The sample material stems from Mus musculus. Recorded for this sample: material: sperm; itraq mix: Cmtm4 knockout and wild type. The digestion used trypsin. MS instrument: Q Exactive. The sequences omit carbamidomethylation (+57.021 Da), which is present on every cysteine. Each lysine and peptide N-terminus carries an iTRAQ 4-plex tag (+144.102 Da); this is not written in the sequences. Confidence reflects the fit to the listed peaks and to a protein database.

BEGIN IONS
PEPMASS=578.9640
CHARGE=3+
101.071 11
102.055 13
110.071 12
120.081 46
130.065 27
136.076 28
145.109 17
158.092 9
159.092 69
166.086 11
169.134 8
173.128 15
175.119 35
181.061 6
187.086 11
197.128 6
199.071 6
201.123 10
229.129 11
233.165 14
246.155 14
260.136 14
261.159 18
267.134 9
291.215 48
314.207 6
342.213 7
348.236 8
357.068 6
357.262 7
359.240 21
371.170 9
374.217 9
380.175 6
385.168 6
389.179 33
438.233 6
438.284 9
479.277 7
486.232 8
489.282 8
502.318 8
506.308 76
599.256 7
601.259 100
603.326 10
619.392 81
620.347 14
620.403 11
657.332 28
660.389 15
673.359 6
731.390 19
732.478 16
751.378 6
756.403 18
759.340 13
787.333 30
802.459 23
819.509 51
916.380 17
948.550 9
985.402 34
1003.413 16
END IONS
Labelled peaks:
| m/z | ion |
|---|---|
| 175.119 | y1 |
| 246.155 | y2 |
| 359.240 | y3 |
| 506.308 | y4 |
| 619.392 | y5 |
| 732.478 | y6 |
| 819.509 | y7 |
| 948.550 | y8 |
| 260.136 | b1 |
| 389.179 | b2 |
| 486.232 | b3 |
| 601.259 | b4 |
| 787.333 | b5 |
| 916.380 | b6 |
| 1003.413 | b7 |
| 158.092 | y1-NH3 |
| 229.129 | y2-NH3 |
| 342.213 | y3-NH3 |
| 489.282 | y4-NH3 |
| 371.170 | b2-H2O |
| 985.402 | b7-H2O |
| 759.340 | a5 |
| 173.128 | internal SL-CO |
| 201.123 | internal SL |
| 233.165 | internal IF-CO |
| 261.159 | internal IF |
| 314.207 | internal SLI |
| 102.055 | immonium E |
| 120.081 | immonium F |
| 159.092 | immonium W |
| 145.109 | cleaved tag |
Putative IDs:
1. DEPDWESLIFLAR, probability 99%
Mods: only the fixed ones | Theoretical neutral mass: 1733.8746 Da | Cleavages seen: 12 of 12 | Taxon: Mus musculus | Precursor neutral mass: 1733.870 Da